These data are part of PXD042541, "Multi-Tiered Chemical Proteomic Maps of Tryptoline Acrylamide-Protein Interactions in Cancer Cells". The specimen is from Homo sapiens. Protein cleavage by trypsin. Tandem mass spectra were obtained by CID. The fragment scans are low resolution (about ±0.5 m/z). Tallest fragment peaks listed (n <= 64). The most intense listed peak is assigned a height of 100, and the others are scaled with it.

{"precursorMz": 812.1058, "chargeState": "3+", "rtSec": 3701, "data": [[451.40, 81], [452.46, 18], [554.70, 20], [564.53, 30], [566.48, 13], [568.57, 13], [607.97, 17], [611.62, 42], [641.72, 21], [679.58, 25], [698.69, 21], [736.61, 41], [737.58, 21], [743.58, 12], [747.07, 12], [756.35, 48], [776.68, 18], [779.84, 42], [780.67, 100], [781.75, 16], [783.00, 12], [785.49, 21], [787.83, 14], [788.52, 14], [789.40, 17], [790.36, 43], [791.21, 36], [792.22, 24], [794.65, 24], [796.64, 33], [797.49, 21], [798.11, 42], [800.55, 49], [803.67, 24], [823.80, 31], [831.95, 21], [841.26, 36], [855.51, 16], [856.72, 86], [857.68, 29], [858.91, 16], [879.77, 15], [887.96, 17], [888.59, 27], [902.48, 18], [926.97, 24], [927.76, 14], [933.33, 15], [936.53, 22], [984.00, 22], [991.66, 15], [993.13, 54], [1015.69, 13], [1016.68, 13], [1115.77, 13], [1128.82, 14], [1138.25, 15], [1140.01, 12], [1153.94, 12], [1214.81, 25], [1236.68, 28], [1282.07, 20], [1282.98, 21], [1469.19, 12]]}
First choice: [TMTpro]-YSSTLPNDVQTTSGDLK[TMTpro]
Chance of being right: 99%
Modifications: a TMTpro tag on the N-terminus and a TMTpro tag on K17
Monoisotopic mass: 2433.2884 Da
Precursor mass error: +2.9 ppm
Intensity explained: 33%
Taxon: Homo sapiens
Measured neutral mass: 2433.296 Da
Order taken from the database: Y1-T4, P6-V9, Q10-T11
Matched peaks:
y1	451.40
y1 iso1	452.46
y2	564.53
y8-H2O++	568.57
b9++	641.72
y3	679.58
y4	736.61
y4 iso1	737.58
b4	743.58
b11-H2O++	747.07
b11++	756.35
y12++	790.36
y5	823.80
b13-H2O++	841.26
b5	856.72
b5 iso1	857.68